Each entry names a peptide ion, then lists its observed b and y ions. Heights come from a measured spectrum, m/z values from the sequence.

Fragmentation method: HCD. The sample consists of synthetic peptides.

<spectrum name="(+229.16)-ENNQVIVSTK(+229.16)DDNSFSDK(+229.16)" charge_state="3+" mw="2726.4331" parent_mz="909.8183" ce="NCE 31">
<peak_mz>359.213 376.276 473.256 491.303 578.335 587.299 715.357 725.403 757.399 786.461 807.922 812.435 814.426 843.975 851.438 900.973 901.488 926.478 927.510 957.515 958.510 1002.026 1007.049 1026.578 1041.505 1071.078 1075.560 1113.610 1119.076 1128.100 1156.532 1176.590 1185.121 1701.870</peak_mz>
<I>17.7 88.2 17.7 5.9 11.8 11.8 23.5 5.9 5.9 23.5 11.8 11.8 35.3 52.9 35.3 41.2 100.0 52.9 41.2 35.3 17.7 11.8 17.7 23.5 29.4 11.8 5.9 5.9 5.9 11.8 17.7 82.4 23.5 5.9</I>
<ion>"b1" "y1" "b2" "y2" "y3" "b3" "b4" "y4" "y9 2+" "b10 2+" "y10 2+" "y5" "b5" "b11 2+" "y11 2+" "y12 2+" "b12 2+" "y6" "b6" "y13 2+" "b13 2+" "b14 2+" "y14 2+" "b7" "y7" "y15 2+" "b15 2+" "b8" "b16 2+" "y16 2+" "y8" "b17 2+" "y17 2+" "y11"</ion>
</spectrum>

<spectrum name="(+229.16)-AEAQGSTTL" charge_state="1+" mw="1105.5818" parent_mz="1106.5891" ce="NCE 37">
<peak_mz>301.207 430.250 501.287 629.346 686.367 773.399 874.447 975.494</peak_mz>
<I>39.0 100.0 52.0 47.0 25.0 26.0 8.0 4.0</I>
<ion>"b1" "b2" "b3" "b4" "b5" "b6" "b7" "b8"</ion>
</spectrum>

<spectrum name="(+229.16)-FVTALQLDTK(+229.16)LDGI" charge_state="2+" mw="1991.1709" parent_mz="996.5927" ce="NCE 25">
<peak_mz>377.239 476.307 577.355 648.392 761.476 774.492 788.479 845.021 875.540 889.534 902.535 931.045 990.567 1002.619 1103.651 1117.646 1231.710 1344.794</peak_mz>
<I>8.0 12.0 8.0 8.0 10.0 4.0 18.0 20.0 16.0 8.0 100.0 9.0 7.0 5.0 8.0 12.0 7.0 4.0</I>
<ion>"b1" "b2" "b3" "b4" "b5" "y5" "b10 2+" "b11 2+" "y6" "b6" "b12 2+" "b13 2+" "y7" "b7" "y8" "b8" "y9" "y10"</ion>
</spectrum>

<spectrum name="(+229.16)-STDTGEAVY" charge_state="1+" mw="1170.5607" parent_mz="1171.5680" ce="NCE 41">
<peak_mz>317.202 418.250 533.277 634.325 691.346 820.389 891.426 990.494</peak_mz>
<I>29.0 14.0 100.0 20.0 34.0 58.0 13.0 1.0</I>
<ion>"b1" "b2" "b3" "b4" "b5" "b6" "b7" "b8"</ion>
</spectrum>

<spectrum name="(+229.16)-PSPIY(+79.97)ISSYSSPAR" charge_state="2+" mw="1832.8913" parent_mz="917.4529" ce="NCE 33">
<peak_mz>175.119 343.209 414.255 430.241 517.273 624.392 680.336 710.829 767.368 854.400 867.422 967.484 980.506 1067.538 1210.514 1317.633 1420.651 1507.683 1659.787</peak_mz>
<I>35.0 32.0 100.0 20.0 20.0 13.0 10.0 10.0 7.0 17.0 15.0 7.0 13.0 7.0 11.0 5.0 49.0 8.0 19.0</I>
<ion>"y1" "y3" "b2" "y4" "y5" "b4" "y6" "y12 2+" "y7" "y8" "b5" "y9" "b6" "b7" "y10" "b9" "y12" "y13" "b13"</ion>
</spectrum>